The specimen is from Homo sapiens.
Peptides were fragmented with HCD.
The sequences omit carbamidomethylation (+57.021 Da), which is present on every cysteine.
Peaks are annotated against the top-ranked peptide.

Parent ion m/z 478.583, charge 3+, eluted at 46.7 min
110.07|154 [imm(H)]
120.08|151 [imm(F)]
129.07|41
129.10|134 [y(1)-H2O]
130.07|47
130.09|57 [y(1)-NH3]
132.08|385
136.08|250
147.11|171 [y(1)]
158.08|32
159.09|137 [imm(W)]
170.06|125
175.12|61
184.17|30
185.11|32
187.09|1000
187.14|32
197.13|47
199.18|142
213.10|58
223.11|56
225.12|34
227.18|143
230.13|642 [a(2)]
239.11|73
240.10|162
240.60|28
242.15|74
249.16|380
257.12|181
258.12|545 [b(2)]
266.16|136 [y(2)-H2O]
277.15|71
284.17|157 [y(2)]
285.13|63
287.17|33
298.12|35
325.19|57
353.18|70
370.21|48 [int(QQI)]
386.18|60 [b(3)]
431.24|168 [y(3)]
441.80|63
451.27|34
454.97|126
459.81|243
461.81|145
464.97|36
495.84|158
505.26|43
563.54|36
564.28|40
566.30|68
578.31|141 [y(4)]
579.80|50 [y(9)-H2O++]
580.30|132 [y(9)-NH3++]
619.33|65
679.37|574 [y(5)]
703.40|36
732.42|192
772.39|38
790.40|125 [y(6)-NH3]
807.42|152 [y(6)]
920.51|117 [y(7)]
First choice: AWQQIQTFFHK
Conf.: 99%
PTMs: none; Chemical formula: C69H96N18O16; Share of listed intensity explained: 43%; Protein match: Acyl-coenzyme A thioesterase 6 (ACOT6, Q3I5F7); Residues: 398-408